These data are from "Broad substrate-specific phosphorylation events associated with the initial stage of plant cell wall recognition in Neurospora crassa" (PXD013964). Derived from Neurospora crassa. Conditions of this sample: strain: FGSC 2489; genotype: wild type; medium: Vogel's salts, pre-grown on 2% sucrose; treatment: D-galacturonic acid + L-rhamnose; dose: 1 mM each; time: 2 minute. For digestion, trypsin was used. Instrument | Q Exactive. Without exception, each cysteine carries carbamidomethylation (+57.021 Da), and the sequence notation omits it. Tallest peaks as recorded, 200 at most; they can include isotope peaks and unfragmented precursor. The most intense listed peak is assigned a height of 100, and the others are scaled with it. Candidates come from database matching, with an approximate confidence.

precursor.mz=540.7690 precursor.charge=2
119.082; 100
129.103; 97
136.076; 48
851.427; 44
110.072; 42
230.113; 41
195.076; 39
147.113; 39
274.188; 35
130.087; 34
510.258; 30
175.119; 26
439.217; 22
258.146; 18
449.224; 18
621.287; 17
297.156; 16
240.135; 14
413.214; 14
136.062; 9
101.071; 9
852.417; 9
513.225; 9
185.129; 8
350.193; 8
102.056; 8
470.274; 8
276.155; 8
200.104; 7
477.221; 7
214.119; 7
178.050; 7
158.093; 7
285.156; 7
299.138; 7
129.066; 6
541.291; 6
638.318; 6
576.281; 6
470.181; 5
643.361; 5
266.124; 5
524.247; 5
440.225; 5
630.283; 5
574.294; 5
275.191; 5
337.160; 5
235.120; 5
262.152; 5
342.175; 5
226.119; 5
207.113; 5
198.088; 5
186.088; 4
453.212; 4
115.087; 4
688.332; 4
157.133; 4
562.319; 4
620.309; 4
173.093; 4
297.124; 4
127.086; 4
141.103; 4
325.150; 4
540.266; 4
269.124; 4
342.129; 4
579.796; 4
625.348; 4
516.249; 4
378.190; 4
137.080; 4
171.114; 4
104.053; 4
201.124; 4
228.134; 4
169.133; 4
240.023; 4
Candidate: TQGGVQAYEK 0.99
Elemental formula: C46H73N13O17; Calculated monoisotopic mass: 1079.5247 Da; Precursor error: -1.2 ppm; Intensity explained: 44%; Bonds covered: 6 of 9; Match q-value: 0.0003; Species: Neurospora crassa; Residues the ladder does not order: T1-Q2, G3-V5
Matched peaks: 101.071 = imm. Q | 102.056 = imm. E | 129.103 = y1-H2O | 130.087 = y1-NH3 | 136.076 = imm. Y | 137.080 = imm. Y+i | 147.113 = y1 | 214.119 = internal GGV | 230.113 = b2 | 258.146 = y2-H2O | 269.124 = b3-H2O | 276.155 = y2 | 285.156 = internal GVQ | 342.175 = internal QGGV | 439.217 = y3 | 510.258 = y4 | 620.309 = y5-H2O | 621.287 = y5-NH3 | 638.318 = y5 | 851.427 = y8